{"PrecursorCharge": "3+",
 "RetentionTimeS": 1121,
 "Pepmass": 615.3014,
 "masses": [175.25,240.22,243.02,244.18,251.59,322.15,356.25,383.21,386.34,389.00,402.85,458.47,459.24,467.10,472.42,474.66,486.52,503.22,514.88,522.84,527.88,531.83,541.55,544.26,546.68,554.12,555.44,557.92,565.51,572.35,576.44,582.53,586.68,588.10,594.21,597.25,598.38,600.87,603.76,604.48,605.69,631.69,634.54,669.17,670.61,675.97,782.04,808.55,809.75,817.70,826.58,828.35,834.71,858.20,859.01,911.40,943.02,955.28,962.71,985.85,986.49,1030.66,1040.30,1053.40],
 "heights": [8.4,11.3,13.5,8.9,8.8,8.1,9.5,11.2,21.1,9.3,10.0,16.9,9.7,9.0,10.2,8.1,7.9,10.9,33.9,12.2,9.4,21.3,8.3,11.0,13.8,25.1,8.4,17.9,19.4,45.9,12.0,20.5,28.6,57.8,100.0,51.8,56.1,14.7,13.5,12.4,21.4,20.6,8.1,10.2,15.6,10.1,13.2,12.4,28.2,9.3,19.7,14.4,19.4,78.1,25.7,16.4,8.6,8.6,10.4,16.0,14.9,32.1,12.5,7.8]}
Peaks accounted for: 582.53 = y5 | 402.85 = b7++ | 531.83 = b9++ +EE | 486.52 = b4-H2O
Sequence: KPM(+15.99)MTAKEEISNYTGK (0.60); KPMM(+15.99)TAKEEISNYTGK (0.40)
From protein: Aldehyde-alcohol dehydrogenase (C8U37_1337, A0A2T5I843)
Location: 12-27
Neutral mass: 1842.882 Da

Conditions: Organism of origin: Trichococcus patagoniensis. Recorded for this sample: strain: DSM 18806T; material: cells; treatment: growth at 30 °C; extract: French press lysate, in-gel tryptic digest; fraction: gel slice a. Digestion protease: trypsin. The instrument in this experiment was LTQ Orbitrap; ions were fragmented by CID. MS2 resolution: low (0.5 m/z tolerance).